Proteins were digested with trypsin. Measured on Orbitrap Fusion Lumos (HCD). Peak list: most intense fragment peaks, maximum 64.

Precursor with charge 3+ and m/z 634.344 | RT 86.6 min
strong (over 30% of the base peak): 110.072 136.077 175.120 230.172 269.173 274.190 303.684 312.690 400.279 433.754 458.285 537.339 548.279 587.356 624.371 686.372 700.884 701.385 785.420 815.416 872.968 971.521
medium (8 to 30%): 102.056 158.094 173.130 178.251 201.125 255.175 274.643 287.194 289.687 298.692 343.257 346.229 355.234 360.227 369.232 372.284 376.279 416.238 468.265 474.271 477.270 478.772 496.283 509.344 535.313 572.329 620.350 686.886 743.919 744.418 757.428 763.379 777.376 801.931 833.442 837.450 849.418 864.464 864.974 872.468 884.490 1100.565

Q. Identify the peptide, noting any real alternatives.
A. (tmt)-GIHSLESVM(ox)DLAEVR
Posterior probability: 99%

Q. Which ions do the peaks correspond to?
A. y1 at 175.120, b4(2+) at 312.690, b2 at 400.279, b3(2+) at 269.173, whole tag at 230.172, b4-H2O(2+) at 303.684, y7-CH4SO at 785.420, y5 at 587.356, immonium H at 110.072, y2 at 274.190, b3 at 537.339, y9-CH4SO at 971.521, b4 at 624.371, b6(2+) at 433.754, a2 at 372.284, b7-H2O(2+) at 468.265, y10-CH4SO at 1100.565, y4 at 474.271, y8-CH4SO at 884.490, b1 at 287.194, b7(2+) at 477.270, int SL-CO at 173.130, b5(2+) at 369.232, a3 at 509.344, immonium E at 102.056, y7 at 849.418, int SL at 201.125, y1-NH3 at 158.094, b5-H2O(2+) at 360.227